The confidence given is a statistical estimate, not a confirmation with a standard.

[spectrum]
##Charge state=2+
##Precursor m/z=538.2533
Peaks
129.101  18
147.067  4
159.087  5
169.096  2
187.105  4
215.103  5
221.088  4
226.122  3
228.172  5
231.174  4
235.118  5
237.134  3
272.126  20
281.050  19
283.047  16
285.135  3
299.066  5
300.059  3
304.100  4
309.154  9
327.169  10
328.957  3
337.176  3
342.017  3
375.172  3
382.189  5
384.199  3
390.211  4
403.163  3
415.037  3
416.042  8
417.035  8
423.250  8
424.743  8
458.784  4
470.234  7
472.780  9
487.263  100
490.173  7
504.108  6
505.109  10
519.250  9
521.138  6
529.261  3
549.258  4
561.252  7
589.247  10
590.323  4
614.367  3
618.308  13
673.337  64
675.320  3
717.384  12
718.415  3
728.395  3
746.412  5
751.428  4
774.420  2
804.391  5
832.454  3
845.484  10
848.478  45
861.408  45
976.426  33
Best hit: VDGMWPQSR
P(correct): 99%
PTMs: none; Molecular formula: C46H70N14O14S; Monoisotopic mass: 1074.4917 Da; Share of listed intensity explained: 48%; From protein: Probable threonine protease PRSS50 (PRSS50, F1SNW2); Residues the ladder does not order: Q7-R9
Peaks accounted for: 187.105 a2, 215.103 b2, 226.122 internal PQ, 272.126 b3, 337.176 y5^2, 375.172 a4, 390.211 y3, 403.163 b4, 470.234 y4-NH3, 487.263 y4, 561.252 a5, 589.247 b5, 673.337 y5, 804.391 y6, 861.408 y7, 976.426 y8

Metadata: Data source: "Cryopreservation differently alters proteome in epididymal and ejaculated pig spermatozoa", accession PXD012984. The sample originates from Sus scrofa domesticus. enzyme=trypsin. Measurements were performed with TripleTOF 5600 as the instrument.